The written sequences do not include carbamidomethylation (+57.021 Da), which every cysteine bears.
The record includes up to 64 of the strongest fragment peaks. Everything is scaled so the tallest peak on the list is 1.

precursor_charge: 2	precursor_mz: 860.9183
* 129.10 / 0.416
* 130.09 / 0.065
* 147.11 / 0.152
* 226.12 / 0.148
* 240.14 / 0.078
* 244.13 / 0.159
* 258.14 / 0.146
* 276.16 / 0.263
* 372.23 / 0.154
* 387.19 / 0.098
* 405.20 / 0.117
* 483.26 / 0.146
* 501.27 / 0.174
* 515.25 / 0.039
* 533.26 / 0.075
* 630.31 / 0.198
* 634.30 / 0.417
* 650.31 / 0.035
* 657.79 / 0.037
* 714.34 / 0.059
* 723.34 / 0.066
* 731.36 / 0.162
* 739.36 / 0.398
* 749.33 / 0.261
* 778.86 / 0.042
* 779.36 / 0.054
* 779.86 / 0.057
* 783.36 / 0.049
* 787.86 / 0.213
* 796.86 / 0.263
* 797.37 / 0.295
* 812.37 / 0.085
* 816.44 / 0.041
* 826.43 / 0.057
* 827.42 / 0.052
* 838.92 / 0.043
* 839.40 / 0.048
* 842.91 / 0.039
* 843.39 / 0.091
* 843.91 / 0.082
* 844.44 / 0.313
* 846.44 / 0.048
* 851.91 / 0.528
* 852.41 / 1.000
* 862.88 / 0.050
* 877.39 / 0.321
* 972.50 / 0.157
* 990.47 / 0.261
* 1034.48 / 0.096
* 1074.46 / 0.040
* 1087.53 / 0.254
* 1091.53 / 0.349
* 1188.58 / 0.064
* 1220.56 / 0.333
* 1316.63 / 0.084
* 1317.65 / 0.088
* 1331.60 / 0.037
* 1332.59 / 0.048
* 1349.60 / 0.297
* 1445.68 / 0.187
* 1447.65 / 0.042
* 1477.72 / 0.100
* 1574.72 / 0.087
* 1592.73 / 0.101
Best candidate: KDKEETIQDTQEEK
How sure: very high, 99%
Also possible: -
Modified residues: none; Elemental formula: C70H117N19O31; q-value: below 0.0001
What each peak is: 129.10 (y(1)-H2O) | 130.09 (y(1)-NH3) | 147.11 (y(1)) | 226.12 (b(2)-H2O) | 244.13 (b(2)) | 258.14 (y(2)-H2O) | 276.16 (y(2)) | 372.23 (b(3)) | 387.19 (y(3)-H2O) | 405.20 (y(3)) | 483.26 (b(4)-H2O) | 501.27 (b(4)) | 533.26 (y(4)) | 630.31 (b(5)) | 634.30 (y(5)) | 650.31 (b(11)-NH3^2+) | 714.34 (b(6)-NH3) | 723.34 (b(12)^2+) | 731.36 (b(6)) | 739.36 (y(12)^2+) | 749.33 (y(6)) | 778.86 (b(13)-H2O^2+) | 779.36 (b(13)-H2O^2+ isotope) | 779.86 (b(13)-H2O^2+ 2nd isotope) | 787.86 (b(13)^2+) | 796.86 (y(13)^2+) | 797.37 (y(13)^2+ isotope) | 826.43 (b(7)-H2O) | 827.42 (b(7)-NH3) | 844.44 (b(7)) | 851.91 (precursor-H2O^2+) | 852.41 (precursor-NH3^2+) | 877.39 (y(7)) | 972.50 (b(8)) | 990.47 (y(8)) | 1087.53 (b(9)) | 1091.53 (y(9)) | 1188.58 (b(10)) | 1220.56 (y(10)) | 1316.63 (b(11)) | 1317.65 (b(11) isotope) | 1331.60 (y(11)-H2O) | 1332.59 (y(11)-NH3) | 1349.60 (y(11)) | 1445.68 (b(12)) | 1477.72 (y(12)) | 1574.72 (b(13)) | 1592.73 (y(13))

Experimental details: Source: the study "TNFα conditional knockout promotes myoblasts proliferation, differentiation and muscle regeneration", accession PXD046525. Origin (species): Mus musculus. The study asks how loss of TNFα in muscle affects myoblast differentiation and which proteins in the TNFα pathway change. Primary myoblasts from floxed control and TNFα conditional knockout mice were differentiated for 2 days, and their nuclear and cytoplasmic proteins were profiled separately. Sample details: material: primary myoblasts; genotype: floxed control (Tnf flox); time: 2 days differentiation; extract: nuclear protein fraction. Cleaved with trypsin. Instrument = Orbitrap Exploris 480; fragmentation = HCD.